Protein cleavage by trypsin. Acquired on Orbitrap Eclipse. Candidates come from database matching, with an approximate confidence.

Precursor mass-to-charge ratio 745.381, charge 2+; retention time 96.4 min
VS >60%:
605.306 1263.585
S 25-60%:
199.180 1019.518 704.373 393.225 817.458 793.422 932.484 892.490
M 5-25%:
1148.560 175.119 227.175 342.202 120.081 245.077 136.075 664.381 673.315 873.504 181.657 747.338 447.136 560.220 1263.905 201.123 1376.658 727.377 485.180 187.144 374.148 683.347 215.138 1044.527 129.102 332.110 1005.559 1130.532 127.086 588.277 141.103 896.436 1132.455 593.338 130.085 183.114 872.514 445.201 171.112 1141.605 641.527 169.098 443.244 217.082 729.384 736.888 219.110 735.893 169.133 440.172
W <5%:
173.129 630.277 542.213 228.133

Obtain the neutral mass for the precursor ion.
Applying (m/z − 1.00728) × 2 yields 1488.747 Da.

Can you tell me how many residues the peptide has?
13 residues.

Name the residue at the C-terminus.
The residue is arginine (R).

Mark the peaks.
imm(F) at 120.081; y1 at 175.119; a2 at 199.180; int ES at 217.082; b2 at 227.175; int DE at 245.077; int DES at 332.110; b3 at 342.202; y3 at 393.225; int DESD at 447.136; y5-NH3 at 588.277; y5 at 605.306; y6 at 704.373; y7 at 817.458; y8 at 932.484; y9 at 1019.518; y10 at 1148.560; y11 at 1263.585; y12 at 1376.658

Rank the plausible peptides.
ILDESDLVPDAFR
Est. probability: 99%

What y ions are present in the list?
y1, y3, y5, y6, y7, y8, y9, y10, y11 and y12.